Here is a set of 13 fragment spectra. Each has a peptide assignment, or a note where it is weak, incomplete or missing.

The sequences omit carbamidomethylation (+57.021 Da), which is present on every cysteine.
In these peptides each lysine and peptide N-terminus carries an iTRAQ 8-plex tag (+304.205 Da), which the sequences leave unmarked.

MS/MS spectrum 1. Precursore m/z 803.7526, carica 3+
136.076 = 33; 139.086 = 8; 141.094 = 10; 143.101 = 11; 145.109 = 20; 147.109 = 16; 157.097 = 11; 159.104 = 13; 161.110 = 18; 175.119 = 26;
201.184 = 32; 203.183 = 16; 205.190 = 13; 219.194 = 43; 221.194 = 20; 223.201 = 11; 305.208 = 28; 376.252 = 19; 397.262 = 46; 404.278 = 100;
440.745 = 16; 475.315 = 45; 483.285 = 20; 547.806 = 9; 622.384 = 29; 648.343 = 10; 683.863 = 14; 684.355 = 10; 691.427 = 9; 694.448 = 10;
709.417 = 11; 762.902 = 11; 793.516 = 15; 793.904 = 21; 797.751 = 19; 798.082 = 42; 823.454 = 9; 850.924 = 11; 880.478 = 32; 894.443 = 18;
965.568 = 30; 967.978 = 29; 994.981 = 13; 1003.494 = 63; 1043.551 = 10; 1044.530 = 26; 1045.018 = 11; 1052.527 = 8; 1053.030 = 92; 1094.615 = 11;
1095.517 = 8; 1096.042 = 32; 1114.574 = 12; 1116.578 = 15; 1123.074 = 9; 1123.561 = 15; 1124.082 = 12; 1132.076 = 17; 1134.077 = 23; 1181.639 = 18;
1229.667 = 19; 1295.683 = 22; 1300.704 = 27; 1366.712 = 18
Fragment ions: 175.12 = y1; 694.45 = y3; 793.52 = y4; 397.26 = y4²⁺; 965.57 = y6; 483.29 = y6²⁺; 1094.62 = y7; 547.81 = y7²⁺; 1181.64 = y8; 1295.68 = y9; 648.34 = y9²⁺; 1366.71 = y10; 683.86 = y10²⁺; 793.90 = y12²⁺; 850.92 = y13²⁺; 894.44 = y14²⁺; 967.98 = y15²⁺; 1003.49 = y16²⁺; 404.28 = b1; 475.32 = b2; 622.38 = b3; 709.42 = b4; 823.45 = b5; 880.48 = b6; 1043.55 = b7; 1114.57 = b8; 994.98 = y16-NH3²⁺; 797.75 = p-H2O³⁺; 798.08 = p-NH3³⁺; 136.08 = imm. Y
Candidate sequences: {"VAFSNGYANSEGDVSKR": 0.99}

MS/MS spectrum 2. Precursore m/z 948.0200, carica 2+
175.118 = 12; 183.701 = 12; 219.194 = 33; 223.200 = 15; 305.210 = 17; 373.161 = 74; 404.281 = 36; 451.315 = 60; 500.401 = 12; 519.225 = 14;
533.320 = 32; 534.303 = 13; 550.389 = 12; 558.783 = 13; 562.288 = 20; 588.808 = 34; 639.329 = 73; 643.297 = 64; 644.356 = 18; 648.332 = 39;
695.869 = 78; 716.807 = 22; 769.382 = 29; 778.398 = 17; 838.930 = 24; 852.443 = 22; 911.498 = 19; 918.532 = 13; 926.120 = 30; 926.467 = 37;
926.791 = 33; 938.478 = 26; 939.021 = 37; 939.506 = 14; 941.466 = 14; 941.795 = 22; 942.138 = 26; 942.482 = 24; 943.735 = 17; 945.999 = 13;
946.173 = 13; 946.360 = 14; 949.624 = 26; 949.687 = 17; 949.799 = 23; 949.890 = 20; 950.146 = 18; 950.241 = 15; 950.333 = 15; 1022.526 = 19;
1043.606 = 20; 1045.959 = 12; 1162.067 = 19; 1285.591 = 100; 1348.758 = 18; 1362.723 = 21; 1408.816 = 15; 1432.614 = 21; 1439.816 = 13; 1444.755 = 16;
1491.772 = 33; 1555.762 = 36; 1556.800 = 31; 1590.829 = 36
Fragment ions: 451.32 = y1; 550.39 = y2; 1043.61 = y7; 1362.72 = y10; 1491.77 = y11; 404.28 = b1; 533.32 = b2; 852.44 = b5; 644.36 = y9-H2O²⁺; 939.02 = p-H2O²⁺; 939.51 = p-NH3²⁺
Candidate sequences: {"VEGFDFSTSAVK": 0.90}

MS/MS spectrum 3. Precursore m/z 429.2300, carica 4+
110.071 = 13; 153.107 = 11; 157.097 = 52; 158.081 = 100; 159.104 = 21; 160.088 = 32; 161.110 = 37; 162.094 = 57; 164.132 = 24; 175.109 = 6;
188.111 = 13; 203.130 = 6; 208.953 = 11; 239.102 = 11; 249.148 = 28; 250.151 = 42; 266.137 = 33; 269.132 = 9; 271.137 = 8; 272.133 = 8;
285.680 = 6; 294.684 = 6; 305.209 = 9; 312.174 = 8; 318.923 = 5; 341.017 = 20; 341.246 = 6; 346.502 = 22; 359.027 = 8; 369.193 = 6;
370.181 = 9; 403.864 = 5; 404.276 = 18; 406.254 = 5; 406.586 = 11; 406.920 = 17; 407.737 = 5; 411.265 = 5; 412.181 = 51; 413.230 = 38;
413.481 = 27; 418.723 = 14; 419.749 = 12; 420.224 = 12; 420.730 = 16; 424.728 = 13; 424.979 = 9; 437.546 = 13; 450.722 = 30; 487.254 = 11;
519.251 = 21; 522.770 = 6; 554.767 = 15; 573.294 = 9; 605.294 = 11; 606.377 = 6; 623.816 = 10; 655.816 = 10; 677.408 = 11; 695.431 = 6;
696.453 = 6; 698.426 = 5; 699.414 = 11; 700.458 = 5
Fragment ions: 369.19 = y6²⁺; 450.72 = y7²⁺; 519.25 = y8²⁺; 346.50 = y8³⁺; 554.77 = y9²⁺; 370.18 = y9³⁺; 605.29 = y10²⁺; 403.86 = y10³⁺; 655.82 = y11²⁺; 437.55 = y11³⁺; 404.28 = b1; 606.38 = b3; 677.41 = b4; 407.74 = b5²⁺; 418.72 = y7-CH4SO²⁺; 487.25 = y8-CH4SO²⁺; 522.77 = y9-CH4SO²⁺; 573.29 = y10-CH4SO²⁺; 623.82 = y11-CH4SO²⁺; 413.23 = p-CH4SO⁴⁺; 424.73 = p-H2O⁴⁺; 424.98 = p-NH3⁴⁺; 110.07 = imm. H; 413.48 = p-CH4SO⁴⁺ 13C
Candidate sequences: {"VTTAHYASM[+15.9949]TRR": 0.98}

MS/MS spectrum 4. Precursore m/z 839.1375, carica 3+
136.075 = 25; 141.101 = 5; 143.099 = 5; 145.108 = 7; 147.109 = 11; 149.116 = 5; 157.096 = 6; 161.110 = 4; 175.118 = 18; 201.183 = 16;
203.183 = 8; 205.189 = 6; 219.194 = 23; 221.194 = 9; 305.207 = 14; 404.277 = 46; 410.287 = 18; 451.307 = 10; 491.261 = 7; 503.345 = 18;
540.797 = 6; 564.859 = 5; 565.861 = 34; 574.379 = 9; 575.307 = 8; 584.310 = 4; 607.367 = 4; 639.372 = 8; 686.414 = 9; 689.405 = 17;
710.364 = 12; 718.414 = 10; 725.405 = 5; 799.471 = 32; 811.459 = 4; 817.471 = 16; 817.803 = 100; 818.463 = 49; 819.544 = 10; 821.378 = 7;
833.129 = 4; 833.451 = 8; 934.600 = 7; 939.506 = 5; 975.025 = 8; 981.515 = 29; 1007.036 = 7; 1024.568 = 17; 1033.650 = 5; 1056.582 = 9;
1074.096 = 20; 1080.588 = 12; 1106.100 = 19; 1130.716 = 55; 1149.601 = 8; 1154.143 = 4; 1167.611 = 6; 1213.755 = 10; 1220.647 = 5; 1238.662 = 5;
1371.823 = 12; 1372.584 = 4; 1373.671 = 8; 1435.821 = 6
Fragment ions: 175.12 = y1; 410.29 = y4²⁺; 934.60 = y5; 1033.65 = y6; 1130.72 = y7; 565.86 = y7²⁺; 639.37 = y8²⁺; 1435.82 = y10; 718.41 = y10²⁺; 1007.04 = y15²⁺; 1056.58 = y16²⁺; 404.28 = b1; 503.35 = b2; 574.38 = b3; 689.41 = b4; 818.46 = b5; 981.52 = b6; 1080.59 = b7; 1167.61 = b8; 1238.66 = b9; 1213.76 = y8-CH4SO; 1371.82 = y10-CH4SO; 686.41 = y10-CH4SO²⁺; 975.03 = y15-CH4SO²⁺; 1024.57 = y16-CH4SO²⁺; 1149.60 = b8-H2O; 1220.65 = b9-H2O; 817.80 = p-CH4SO³⁺; 833.13 = p-H2O³⁺; 833.45 = p-NH3³⁺; 136.08 = imm. Y
Candidate sequences: {"VVADEYVSAM[+15.9949]PVDIVKR": 0.99}

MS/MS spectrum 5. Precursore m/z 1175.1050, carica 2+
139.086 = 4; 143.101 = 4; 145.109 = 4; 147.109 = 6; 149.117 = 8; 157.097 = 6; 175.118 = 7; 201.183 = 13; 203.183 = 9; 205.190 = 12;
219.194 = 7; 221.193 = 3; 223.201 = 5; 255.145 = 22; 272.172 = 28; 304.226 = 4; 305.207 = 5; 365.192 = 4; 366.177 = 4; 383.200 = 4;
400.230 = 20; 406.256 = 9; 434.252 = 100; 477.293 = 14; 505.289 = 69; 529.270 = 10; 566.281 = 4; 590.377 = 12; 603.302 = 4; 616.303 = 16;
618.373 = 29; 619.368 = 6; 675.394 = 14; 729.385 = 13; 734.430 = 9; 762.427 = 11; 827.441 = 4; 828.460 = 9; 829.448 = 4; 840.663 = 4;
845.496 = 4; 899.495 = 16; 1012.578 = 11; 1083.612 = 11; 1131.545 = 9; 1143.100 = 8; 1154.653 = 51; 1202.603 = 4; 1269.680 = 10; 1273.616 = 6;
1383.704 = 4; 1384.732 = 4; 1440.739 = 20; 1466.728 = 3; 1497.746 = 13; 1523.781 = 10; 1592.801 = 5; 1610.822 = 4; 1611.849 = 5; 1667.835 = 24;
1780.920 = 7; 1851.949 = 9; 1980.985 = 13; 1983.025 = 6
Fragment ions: 175.12 = y1; 272.17 = y2; 400.23 = y3; 529.27 = y4; 616.30 = y5; 729.39 = y6; 828.46 = y7; 899.50 = y8; 1012.58 = y9; 1083.61 = y10; 1154.65 = y11; 1269.68 = y12; 1383.70 = y13; 1440.74 = y14; 434.25 = b1; 505.29 = b2; 618.37 = b3; 675.39 = b4; 762.43 = b5; 255.15 = y2-NH3; 383.20 = y3-NH3; 1523.78 = y15-CH4SO; 1667.84 = y17-CH4SO; 1780.92 = y18-CH4SO; 1851.95 = y19-CH4SO; 406.26 = a1; 477.29 = a2; 590.38 = a3; 734.43 = a5; 1143.10 = p-CH4SO²⁺
Candidate sequences: {"EALGSM[+15.9949]GNDAALAVLSEQPR": 0.99}

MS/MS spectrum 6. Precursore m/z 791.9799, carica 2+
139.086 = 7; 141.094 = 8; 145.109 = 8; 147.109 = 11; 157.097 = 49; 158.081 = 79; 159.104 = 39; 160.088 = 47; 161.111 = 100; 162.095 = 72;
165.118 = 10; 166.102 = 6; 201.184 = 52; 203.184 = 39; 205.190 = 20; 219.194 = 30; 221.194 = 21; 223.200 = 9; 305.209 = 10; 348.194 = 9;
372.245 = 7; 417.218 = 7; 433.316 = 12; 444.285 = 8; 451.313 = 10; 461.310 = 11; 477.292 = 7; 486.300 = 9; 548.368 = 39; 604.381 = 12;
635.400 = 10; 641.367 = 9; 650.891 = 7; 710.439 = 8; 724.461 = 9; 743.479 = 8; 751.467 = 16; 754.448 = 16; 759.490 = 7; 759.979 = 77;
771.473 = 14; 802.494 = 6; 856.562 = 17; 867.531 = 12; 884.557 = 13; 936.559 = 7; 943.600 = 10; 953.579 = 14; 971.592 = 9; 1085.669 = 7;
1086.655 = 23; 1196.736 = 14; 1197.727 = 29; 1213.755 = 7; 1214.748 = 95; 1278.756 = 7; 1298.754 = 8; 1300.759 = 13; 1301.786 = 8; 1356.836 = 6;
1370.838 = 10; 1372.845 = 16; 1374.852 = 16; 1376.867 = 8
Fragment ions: 451.31 = y1; 548.37 = y2; 635.40 = y3; 461.31 = b1; 771.47 = b4-CH4SO; 884.56 = b5-CH4SO; 971.59 = b6-CH4SO; 433.32 = a1; 759.98 = p-CH4SO²⁺
Candidate sequences: {"RM[+15.9949]NLISPK": 0.60, "anything else": 0.40}

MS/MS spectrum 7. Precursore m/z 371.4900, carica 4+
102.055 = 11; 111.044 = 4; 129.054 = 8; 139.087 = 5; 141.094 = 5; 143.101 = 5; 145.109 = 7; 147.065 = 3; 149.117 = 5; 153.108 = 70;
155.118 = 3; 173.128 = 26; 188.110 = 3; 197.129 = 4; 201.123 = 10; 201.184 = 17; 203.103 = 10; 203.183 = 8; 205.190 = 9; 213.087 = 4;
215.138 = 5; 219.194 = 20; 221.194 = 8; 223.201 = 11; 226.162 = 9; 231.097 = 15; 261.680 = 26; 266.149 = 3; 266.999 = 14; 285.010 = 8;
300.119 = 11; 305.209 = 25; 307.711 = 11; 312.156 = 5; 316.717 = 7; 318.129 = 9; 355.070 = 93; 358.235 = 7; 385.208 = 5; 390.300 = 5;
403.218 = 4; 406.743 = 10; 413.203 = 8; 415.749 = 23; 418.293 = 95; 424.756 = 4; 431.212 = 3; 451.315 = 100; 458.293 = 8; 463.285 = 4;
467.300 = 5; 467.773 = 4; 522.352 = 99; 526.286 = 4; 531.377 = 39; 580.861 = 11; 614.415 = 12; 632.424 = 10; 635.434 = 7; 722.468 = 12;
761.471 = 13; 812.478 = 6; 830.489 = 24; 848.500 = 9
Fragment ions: 451.32 = y1; 226.16 = y1²⁺; 522.35 = y2; 261.68 = y2²⁺; 635.43 = y3; 722.47 = y4; 418.29 = b1; 531.38 = b2; 632.42 = b3; 761.47 = b4; 848.50 = b5; 467.77 = y6-H2O²⁺; 614.42 = b3-H2O; 830.49 = b5-H2O; 390.30 = a1; 173.13 = internal SI-CO; 197.13 = internal LT-H2O; 201.12 = internal SI; 203.10 = internal TE-CO; 213.09 = internal TE-H2O; 215.14 = internal LT; 231.10 = internal TE; 300.12 = internal TES-H2O; 318.13 = internal TES; 431.21 = internal LTES; 102.06 = imm. E; 305.21 = whole tag
Candidate sequences: {"LLTESIAK": 0.99}

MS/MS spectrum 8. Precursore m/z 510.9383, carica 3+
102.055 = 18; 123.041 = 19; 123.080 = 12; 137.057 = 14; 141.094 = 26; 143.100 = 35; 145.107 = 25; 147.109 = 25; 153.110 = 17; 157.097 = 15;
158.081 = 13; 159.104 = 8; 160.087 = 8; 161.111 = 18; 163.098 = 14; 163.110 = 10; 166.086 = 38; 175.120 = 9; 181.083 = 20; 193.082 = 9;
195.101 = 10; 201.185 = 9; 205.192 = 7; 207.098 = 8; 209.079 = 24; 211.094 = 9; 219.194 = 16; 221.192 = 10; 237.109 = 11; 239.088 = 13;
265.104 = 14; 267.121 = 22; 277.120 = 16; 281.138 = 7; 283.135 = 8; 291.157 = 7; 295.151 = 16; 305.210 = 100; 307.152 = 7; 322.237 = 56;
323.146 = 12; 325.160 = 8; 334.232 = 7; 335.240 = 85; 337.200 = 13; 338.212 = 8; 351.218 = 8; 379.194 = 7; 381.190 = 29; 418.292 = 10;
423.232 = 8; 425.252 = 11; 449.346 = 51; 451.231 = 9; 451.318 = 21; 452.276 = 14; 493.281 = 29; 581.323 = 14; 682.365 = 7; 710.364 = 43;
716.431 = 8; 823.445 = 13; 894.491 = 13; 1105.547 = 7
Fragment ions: 166.09 = y1; 452.28 = b1; 581.32 = b2; 710.36 = b3; 823.45 = b4; 894.49 = b5; 277.12 = y2-H2O; 682.37 = a3; 102.06 = imm. E; 305.21 = whole tag
Candidate sequences: {"FEEIAQTLEF": 0.90}

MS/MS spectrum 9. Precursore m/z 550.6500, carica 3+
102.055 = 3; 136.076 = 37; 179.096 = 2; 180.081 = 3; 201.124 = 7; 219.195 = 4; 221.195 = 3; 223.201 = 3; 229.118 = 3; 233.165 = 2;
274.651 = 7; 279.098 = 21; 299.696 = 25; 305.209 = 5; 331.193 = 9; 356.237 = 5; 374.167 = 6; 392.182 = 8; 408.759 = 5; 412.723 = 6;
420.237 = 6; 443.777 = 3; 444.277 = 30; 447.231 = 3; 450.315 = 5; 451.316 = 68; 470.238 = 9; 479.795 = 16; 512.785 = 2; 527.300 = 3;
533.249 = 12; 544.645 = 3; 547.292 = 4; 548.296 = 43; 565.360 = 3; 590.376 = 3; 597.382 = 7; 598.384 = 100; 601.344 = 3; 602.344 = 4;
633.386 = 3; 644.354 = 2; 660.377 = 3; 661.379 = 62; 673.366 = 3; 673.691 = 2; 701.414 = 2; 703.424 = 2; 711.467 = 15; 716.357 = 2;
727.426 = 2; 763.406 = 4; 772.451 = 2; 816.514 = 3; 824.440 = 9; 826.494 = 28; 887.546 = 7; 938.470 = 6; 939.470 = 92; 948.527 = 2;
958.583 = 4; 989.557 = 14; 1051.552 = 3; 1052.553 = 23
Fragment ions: 451.32 = y1; 598.38 = y2; 299.70 = y2²⁺; 711.47 = y3; 356.24 = y3²⁺; 826.49 = y4; 989.56 = y5; 420.24 = b1; 548.30 = b2; 661.38 = b3; 824.44 = b4; 939.47 = b5; 1052.55 = b6; 644.35 = b3-NH3; 633.39 = a3; 544.65 = p-H2O³⁺; 201.12 = internal DI-CO; 229.12 = internal DI; 279.10 = internal YD; 392.18 = internal IYD; 136.08 = imm. Y; 305.21 = whole tag
Candidate sequences: {"DQIYDIFK": 0.99}

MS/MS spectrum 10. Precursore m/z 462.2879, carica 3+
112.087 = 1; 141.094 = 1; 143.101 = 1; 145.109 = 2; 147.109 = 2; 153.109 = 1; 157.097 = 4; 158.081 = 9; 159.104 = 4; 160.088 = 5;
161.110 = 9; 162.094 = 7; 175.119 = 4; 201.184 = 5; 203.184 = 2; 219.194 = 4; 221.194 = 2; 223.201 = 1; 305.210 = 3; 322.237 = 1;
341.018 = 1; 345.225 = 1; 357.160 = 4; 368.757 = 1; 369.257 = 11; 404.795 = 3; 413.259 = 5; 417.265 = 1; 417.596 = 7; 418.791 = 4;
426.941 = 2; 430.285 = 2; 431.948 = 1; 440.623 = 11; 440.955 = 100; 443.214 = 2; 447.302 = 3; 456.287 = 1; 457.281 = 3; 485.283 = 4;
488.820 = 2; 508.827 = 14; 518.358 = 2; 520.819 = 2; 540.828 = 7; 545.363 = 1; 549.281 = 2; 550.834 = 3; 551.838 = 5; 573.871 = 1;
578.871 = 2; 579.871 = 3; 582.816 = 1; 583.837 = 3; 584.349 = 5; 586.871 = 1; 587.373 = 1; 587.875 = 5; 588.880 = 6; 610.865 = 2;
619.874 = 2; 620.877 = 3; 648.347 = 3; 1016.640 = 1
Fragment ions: 175.12 = y1; 345.23 = y3; 549.28 = y5; 648.35 = y6; 369.26 = b1²⁺; 418.79 = b2²⁺; 447.30 = b3²⁺; 520.82 = b4²⁺; 485.28 = y5-CH4SO; 584.35 = y6-CH4SO; 440.96 = p-CH4SO³⁺; 456.29 = p-H2O³⁺; 112.09 = imm. R-NH3; 305.21 = whole tag
Candidate sequences: {"KVGM[+15.9949]LGR": 0.90}

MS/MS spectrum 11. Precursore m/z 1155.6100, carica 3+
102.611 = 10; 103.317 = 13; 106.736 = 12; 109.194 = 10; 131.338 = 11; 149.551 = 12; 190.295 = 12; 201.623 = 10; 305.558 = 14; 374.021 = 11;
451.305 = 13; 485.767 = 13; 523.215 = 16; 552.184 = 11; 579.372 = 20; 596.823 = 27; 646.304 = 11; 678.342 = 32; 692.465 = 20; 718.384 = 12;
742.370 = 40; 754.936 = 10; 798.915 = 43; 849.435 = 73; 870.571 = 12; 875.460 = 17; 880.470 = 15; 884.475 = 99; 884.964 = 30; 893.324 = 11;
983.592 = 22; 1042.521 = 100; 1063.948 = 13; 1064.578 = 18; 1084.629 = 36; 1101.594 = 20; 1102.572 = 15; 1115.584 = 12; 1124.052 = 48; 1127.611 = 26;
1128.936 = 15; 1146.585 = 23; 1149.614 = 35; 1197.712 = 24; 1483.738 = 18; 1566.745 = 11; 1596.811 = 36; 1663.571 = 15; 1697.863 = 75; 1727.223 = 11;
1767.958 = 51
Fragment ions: 579.37 = y2; 692.47 = y3; 983.59 = y5; 1084.63 = y6; 1197.71 = y7; 1767.96 = y13; 884.48 = y13²⁺; 1064.58 = b6; 1483.74 = b9; 1596.81 = b10; 1697.86 = b11; 875.46 = y13-H2O²⁺; 1149.61 = p-H2O³⁺
Candidate sequences: {"LM[+15.9949]LEEQQYQLTPDAESALTQYIQK": 0.90}

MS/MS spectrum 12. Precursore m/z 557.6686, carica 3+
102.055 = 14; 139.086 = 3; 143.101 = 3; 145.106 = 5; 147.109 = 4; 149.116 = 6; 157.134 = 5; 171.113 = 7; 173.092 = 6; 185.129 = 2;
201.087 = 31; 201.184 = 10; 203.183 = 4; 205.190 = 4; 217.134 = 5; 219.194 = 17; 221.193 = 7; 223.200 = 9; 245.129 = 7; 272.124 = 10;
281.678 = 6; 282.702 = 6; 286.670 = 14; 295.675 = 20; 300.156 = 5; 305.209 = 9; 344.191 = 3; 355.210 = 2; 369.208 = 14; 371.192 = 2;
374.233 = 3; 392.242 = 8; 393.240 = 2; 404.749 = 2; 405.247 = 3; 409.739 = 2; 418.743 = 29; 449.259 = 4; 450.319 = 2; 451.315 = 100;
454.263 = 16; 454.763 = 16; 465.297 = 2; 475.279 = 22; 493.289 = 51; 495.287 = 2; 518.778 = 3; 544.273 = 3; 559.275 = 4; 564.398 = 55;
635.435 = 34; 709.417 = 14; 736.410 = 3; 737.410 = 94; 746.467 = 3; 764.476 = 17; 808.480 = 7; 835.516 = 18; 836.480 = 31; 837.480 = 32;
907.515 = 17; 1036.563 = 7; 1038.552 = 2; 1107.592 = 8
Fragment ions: 451.32 = y1; 564.40 = y2; 282.70 = y2²⁺; 635.44 = y3; 764.48 = y4; 835.52 = y5; 392.24 = b1; 493.29 = b2; 737.41 = b4; 836.48 = b5; 907.52 = b6; 1036.56 = b7; 1107.59 = b8; 746.47 = y4-H2O; 374.23 = y4-NH3²⁺; 475.28 = b2-H2O; 465.30 = a2; 709.42 = a4; 808.48 = a5; 157.13 = internal AL-CO; 171.11 = internal VA; 173.09 = internal AE-CO; 185.13 = internal AL; 201.09 = internal AE; 217.13 = internal PF-CO; 245.13 = internal PF; 272.12 = internal AEA; 300.16 = internal VAE; 371.19 = internal VAEA; 544.27 = internal PFVAE; 102.06 = imm. E; 305.21 = whole tag; 837.48 = b5 13C
Candidate sequences: {"STPFVAEALK": 0.99}

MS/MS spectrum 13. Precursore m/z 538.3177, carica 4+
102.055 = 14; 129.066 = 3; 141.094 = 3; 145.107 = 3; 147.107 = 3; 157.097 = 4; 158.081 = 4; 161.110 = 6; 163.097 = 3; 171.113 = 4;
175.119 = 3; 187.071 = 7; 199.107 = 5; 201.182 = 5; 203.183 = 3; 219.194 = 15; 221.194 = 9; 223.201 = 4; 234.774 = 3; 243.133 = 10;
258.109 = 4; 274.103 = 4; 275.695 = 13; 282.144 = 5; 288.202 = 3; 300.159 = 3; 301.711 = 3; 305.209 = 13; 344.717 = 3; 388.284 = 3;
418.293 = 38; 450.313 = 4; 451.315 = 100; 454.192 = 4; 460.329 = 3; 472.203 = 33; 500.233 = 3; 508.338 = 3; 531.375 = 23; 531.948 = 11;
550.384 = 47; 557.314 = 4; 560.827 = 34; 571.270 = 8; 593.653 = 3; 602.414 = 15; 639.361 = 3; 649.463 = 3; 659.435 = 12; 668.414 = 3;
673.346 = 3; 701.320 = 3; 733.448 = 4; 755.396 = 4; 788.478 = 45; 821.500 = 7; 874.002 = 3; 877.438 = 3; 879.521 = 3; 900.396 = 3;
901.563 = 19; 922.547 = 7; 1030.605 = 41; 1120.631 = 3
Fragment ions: 451.32 = y1; 550.38 = y2; 275.70 = y2²⁺; 821.50 = y5; 922.55 = y6; 560.83 = y8²⁺; 418.29 = b1; 531.38 = b2; 602.41 = b3; 659.44 = b4; 788.48 = b5; 901.56 = b6; 1030.61 = b7; 129.07 = internal AG; 171.11 = internal PT-CO; 187.07 = internal GE; 199.11 = internal PT; 243.13 = internal EL; 258.11 = internal AGE; 274.10 = internal TGD; 472.20 = internal PTTGD; 571.27 = internal PTTGDV; 102.06 = imm. E; 305.21 = whole tag
Candidate sequences: {"ILAGELEPTTGDVVK": 0.99}

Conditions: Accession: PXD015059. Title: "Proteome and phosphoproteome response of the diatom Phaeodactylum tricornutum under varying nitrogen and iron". Material from Phaeodactylum tricornutum was analysed. Protein cleavage by trypsin. Spectrometer: LTQ Orbitrap Velos.